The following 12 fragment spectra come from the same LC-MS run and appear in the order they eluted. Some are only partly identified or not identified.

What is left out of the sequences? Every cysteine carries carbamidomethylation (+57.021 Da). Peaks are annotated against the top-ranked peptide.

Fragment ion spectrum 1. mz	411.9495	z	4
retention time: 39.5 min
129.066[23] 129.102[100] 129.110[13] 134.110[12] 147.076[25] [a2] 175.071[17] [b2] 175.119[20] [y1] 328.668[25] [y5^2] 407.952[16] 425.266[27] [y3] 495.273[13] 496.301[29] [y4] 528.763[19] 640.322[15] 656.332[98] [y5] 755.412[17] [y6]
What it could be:
1. SSTAKDANDVCAHIR (confidence 90%)
Mass error: +0.2 ppm
Species: Bacillus subtilis
Order not shown by the fragments: T3-D9, H13-I14

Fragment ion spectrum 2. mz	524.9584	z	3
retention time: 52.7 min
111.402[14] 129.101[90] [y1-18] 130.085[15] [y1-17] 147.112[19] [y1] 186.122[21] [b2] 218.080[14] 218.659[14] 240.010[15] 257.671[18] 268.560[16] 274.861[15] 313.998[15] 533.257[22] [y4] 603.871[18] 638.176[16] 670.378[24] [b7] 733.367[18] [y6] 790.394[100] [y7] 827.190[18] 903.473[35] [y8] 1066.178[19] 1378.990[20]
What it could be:
1. GKTVGVQLGSIQEEK (confidence 90%)
Mass error: +0.9 ppm
Species: Bacillus subtilis
Order not shown by the fragments: G1-K2, T3-Q7, S10-I11, Q12-E14

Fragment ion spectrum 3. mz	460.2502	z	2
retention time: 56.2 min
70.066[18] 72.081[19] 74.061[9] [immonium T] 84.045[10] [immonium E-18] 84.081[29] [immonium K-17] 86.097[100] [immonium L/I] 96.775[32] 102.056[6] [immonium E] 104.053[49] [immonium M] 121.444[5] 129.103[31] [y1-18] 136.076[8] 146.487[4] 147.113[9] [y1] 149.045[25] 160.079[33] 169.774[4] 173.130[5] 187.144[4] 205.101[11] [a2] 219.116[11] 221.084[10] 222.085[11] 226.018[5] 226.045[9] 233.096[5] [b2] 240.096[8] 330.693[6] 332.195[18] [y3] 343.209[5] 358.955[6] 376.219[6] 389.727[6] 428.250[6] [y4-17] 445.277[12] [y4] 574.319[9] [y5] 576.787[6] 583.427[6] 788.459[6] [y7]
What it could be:
1. MTIEIGQK (confidence 99%)
Mass error: +1.5 ppm
Species: Bacillus subtilis
Order not shown by the fragments: G6-Q7

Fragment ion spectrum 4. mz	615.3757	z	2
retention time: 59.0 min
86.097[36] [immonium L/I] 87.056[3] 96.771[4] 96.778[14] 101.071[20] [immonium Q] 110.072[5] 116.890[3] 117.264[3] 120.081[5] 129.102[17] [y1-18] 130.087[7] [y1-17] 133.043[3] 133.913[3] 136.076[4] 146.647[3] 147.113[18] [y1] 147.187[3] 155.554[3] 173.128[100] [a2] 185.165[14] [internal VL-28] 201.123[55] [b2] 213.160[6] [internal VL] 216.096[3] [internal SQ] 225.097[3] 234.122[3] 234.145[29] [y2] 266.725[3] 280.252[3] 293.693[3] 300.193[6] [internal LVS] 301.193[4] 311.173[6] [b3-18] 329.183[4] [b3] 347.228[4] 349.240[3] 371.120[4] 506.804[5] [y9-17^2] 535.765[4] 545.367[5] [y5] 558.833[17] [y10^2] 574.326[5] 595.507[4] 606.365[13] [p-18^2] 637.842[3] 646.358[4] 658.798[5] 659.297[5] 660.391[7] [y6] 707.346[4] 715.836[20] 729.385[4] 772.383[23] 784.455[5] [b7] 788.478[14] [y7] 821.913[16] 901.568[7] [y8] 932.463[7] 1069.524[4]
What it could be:
1. LSQLKDVLVSK (confidence 99%)
Mass error: -1.8 ppm
Species: Bacillus subtilis
Order not shown by the fragments: L8-V9

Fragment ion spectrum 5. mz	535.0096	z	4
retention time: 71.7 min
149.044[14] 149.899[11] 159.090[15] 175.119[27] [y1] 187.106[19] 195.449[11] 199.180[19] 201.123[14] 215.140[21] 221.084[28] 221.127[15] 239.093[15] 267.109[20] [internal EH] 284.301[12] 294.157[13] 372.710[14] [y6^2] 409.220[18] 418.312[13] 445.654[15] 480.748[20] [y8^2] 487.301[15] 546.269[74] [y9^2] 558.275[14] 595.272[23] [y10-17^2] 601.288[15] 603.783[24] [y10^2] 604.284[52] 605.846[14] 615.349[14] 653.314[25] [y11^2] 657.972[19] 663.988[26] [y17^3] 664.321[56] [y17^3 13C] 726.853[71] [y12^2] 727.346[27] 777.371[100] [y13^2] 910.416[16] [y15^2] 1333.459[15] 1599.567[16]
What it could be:
1. FGIEHTFVDMTDRNEVAR (confidence 99%)
Mass error: +1.6 ppm
Species: Bacillus subtilis
Order not shown by the fragments: G2-I3, E4-H5, T11-D12, R13-A17

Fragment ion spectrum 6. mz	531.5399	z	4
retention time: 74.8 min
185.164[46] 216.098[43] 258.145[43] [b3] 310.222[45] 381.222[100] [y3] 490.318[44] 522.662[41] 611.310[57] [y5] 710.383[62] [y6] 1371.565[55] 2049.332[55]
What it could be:
1. SAVLLAGLQAEGTTTVTEPHK (confidence 60%)

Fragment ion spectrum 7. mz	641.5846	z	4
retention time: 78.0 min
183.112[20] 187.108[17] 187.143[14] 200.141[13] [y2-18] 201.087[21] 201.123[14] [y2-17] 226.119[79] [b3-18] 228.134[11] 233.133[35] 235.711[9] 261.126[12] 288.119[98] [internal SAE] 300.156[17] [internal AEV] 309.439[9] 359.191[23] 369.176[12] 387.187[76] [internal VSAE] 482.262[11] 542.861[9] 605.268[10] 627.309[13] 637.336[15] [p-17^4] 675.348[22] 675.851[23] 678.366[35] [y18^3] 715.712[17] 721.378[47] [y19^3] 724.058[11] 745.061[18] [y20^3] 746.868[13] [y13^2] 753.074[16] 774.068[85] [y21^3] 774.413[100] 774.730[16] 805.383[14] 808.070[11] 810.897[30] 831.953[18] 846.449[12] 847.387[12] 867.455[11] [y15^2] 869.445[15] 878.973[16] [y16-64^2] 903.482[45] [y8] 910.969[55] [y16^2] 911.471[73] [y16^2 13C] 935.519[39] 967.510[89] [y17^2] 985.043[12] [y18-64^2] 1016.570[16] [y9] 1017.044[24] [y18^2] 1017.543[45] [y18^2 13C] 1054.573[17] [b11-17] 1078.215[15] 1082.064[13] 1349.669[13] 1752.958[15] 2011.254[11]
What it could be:
1. GSVSAEVISLKAEEM[+15.9949]IEEGKELAK (confidence 90%)
Mass error: -0.2 ppm
Species: Bacillus subtilis
Order not shown by the fragments: G1-V3, L10-K11, A12-M15, E17-K24

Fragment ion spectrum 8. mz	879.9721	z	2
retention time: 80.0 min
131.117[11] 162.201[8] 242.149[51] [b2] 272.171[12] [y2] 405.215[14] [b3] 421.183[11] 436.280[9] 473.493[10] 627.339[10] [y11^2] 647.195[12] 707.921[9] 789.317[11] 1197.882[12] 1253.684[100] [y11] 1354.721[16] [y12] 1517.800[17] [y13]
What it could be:
1. IQYTPSQLDVQITPR (confidence 90%)
Mass error: -0.9 ppm
Species: Bacillus subtilis
Order not shown by the fragments: I1-Q2, P5-T13, P14-R15

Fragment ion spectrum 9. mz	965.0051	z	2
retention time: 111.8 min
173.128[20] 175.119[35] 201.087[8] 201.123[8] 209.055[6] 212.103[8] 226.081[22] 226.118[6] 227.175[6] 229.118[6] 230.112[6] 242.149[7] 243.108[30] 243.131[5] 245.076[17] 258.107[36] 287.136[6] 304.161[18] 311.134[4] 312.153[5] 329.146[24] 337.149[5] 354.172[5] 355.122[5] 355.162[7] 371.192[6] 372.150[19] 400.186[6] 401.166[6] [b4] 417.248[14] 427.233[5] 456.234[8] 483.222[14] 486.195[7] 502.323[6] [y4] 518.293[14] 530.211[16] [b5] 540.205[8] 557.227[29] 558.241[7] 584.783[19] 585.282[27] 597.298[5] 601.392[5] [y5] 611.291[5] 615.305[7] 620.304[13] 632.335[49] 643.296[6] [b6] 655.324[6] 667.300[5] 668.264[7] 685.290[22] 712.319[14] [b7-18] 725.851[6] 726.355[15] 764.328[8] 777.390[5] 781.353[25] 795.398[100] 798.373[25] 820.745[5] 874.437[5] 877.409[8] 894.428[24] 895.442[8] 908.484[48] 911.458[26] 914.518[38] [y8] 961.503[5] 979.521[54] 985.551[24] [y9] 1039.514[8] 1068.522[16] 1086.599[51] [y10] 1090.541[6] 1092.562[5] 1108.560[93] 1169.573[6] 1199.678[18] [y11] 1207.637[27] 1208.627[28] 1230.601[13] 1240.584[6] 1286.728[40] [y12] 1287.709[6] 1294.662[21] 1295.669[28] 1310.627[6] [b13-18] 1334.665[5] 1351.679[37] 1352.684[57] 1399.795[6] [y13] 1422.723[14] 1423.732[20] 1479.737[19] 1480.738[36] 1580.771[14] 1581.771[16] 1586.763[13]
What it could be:
1. DGLDELSITAPTDVIELK (confidence 90%)
Mass error: -1.7 ppm
Species: Bacillus subtilis
Order not shown by the fragments: D1-D4, P11-D13, I15-K18
Probably mixed in: NQENAQLIQEAATGAGSVEAIYNTLER [z=3] - 175.119 y1 | 243.108 b2 | 304.161 y2 | 372.150 b3 | 417.248 y3 | 486.195 b4 | 518.293 y4 | 557.227 b5 | 632.335 y5 | 685.290 b6 | 795.398 y6 | 798.373 b7 | 908.484 y7 | 911.458 b8 | 979.521 y8 | 1039.514 b9 | 1108.560 y9 | 1207.637 y10 | 1294.662 y11 | 1351.679 y12 | 1422.723 y13 | 1479.737 y14

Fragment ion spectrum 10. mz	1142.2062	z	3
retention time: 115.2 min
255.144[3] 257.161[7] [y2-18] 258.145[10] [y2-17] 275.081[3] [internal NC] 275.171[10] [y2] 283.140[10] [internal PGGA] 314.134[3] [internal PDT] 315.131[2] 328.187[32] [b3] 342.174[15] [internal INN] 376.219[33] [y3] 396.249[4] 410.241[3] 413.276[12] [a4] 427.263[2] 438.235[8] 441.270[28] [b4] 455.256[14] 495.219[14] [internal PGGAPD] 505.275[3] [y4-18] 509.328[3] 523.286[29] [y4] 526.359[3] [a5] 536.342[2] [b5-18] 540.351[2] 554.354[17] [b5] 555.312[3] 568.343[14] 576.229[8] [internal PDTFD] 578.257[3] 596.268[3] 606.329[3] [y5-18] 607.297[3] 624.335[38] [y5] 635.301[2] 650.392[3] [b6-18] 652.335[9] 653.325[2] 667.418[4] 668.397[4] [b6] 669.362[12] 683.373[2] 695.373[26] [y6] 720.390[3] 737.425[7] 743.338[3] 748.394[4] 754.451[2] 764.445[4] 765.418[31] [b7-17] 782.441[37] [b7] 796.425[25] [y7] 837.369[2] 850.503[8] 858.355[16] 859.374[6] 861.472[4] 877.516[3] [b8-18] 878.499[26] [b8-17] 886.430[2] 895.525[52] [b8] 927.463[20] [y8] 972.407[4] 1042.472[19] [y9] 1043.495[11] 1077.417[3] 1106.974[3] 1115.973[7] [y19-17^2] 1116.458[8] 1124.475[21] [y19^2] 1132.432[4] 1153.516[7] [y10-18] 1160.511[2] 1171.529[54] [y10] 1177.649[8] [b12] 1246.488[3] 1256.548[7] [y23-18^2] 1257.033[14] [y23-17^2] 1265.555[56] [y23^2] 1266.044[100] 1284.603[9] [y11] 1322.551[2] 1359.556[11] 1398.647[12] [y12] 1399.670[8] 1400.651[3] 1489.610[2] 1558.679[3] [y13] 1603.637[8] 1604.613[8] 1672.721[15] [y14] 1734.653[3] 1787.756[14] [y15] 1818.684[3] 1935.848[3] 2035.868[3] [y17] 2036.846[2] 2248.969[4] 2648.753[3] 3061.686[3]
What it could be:
1. LDVLINNIPGGAPDTFDNCNIEDMTATFTQK (confidence 99%)
Mass error: +0.1 ppm
Species: Bacillus subtilis
Order not shown by the fragments: L1-V3, P9-A12, P13-D14, T15-F16, Q30-K31

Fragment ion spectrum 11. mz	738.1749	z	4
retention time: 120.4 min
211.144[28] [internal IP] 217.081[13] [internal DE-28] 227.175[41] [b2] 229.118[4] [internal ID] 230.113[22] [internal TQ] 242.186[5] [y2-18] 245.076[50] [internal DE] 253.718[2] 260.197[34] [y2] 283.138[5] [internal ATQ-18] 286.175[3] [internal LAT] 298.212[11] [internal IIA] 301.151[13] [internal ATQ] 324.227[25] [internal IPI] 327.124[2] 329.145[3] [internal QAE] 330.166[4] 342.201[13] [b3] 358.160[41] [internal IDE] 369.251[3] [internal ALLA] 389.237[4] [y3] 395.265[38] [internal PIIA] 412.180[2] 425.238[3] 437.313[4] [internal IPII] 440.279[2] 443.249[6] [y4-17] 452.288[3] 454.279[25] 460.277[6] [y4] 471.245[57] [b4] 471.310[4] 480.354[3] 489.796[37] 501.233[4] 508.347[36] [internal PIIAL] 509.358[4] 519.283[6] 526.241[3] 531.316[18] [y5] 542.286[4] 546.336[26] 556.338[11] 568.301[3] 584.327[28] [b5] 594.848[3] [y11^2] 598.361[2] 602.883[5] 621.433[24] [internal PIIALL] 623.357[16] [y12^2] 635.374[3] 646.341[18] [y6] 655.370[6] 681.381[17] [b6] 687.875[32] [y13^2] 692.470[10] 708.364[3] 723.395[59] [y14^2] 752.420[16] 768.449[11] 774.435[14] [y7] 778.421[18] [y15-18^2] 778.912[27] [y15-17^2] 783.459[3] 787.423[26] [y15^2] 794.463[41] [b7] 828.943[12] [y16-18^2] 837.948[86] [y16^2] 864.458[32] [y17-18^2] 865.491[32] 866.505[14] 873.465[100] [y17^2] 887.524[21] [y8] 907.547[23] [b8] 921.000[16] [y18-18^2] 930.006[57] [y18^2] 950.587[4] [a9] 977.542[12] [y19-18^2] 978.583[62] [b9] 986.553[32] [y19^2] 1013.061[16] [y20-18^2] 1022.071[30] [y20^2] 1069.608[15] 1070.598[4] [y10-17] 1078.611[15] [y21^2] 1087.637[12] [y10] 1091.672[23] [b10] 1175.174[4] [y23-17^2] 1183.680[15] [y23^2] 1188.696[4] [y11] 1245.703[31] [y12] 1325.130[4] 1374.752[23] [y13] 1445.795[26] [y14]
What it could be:
1. LIDEIPIIALLATQAEGTTVIKDAAELK (confidence 99%)
Mass error: +0.7 ppm
Species: Bacillus subtilis
Order not shown by the fragments: T19-V20, L27-K28

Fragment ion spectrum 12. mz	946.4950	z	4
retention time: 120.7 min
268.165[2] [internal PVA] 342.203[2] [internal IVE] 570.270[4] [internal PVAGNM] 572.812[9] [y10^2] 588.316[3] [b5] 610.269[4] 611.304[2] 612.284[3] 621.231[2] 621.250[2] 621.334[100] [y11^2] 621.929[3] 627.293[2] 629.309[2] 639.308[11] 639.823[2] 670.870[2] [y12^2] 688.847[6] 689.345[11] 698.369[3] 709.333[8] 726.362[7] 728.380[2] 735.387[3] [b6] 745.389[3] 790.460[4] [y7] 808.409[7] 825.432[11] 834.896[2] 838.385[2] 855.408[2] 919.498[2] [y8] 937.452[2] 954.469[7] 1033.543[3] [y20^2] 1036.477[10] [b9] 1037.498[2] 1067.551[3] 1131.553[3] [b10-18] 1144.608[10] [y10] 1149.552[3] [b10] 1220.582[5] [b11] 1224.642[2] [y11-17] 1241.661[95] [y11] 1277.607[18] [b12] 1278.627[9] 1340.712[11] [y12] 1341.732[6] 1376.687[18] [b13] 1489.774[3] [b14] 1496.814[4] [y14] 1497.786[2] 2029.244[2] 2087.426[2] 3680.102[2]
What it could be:
1. LAFQQFGEDIAGVIVEPVAGNMGVVPPQEGFLQGLR (confidence 90%)
Mass error: +0.2 ppm
Species: Bacillus subtilis
Order not shown by the fragments: L1-Q5, G7-D9, V15-E16, P17-M22, G23-V24, P27-Q28, G30-R36

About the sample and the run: Organisms in this study: Escherichia coli and Bacillus subtilis subsp. subtilis 6051-HGW. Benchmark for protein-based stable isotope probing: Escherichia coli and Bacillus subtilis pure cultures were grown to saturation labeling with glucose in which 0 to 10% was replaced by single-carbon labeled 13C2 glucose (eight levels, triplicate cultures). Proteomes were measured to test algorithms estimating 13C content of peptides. Cell pellets lysed in SDS/DTT buffer at 95 °C, FASP tryptic digestion; 400-800 ng peptides on C18 precolumn and 50 cm PepMap C18 column, 140 min gradient, Q Exactive Plus, MS1 resolution 70,000, data-dependent MS/MS. Recorded for this sample: strain: ATCC 6051; material: cells; medium: Bacillus minimal medium with glucose; treatment: glucose-2-13C labeling; dose: 0% 13C2 glucose (natural abundance). Peptides were produced with trypsin as the protease. Which instrument and fragmentation? Q Exactive Plus and HCD.